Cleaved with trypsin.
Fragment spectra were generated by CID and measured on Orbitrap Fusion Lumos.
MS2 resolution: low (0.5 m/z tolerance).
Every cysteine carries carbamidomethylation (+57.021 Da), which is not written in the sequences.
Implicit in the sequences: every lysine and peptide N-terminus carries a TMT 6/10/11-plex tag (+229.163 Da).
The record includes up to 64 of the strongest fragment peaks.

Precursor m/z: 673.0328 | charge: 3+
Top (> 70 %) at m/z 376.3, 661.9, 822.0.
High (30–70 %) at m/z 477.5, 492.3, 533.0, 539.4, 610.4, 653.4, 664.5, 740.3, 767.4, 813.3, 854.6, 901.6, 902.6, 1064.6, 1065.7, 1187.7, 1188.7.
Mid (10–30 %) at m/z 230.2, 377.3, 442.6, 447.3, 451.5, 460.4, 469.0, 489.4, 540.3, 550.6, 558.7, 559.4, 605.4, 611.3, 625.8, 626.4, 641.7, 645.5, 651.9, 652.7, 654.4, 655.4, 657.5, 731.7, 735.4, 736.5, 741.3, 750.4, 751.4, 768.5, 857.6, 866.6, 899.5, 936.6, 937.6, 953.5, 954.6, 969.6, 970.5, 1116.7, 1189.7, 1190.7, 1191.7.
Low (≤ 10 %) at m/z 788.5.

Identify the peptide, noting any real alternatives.
ITQDTLYWNNYK (99%)

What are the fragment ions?
y1	376.3
y2	539.4
y3	653.4
y4	767.4
y5	953.5
y5++	477.5
y6	1116.7
y6++	558.7
b5	788.5
b6	901.6
b6++	451.5
b7	1064.6
b7++	533.0
b8++	625.8
b10++	740.3
y4-NH3	750.4
y1 M+1	377.3
y2 M+1	540.3
y3 M+1	654.4
y4 M+1	768.5

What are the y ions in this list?
y1, y2, y3, y4, y5 and y6.

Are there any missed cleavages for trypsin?
No missed sites.